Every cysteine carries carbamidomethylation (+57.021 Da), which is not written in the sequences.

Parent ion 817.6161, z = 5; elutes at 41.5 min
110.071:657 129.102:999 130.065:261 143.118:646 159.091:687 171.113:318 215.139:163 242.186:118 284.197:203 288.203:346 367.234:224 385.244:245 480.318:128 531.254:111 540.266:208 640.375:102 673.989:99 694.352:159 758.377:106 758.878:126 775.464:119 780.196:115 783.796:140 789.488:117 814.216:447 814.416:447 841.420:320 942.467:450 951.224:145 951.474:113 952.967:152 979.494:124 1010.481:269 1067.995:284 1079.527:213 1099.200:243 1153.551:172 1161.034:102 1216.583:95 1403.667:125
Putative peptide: unknown
Precursor neutral mass: 4083.044 Da

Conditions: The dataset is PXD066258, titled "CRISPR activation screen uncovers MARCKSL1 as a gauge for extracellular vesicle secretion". The sample originates from Homo sapiens. TurboID streptavidin pull-down gel bands; reduction, alkylation, in-gel trypsin digestion. The digesting enzyme was trypsin. Frag. method: HCD.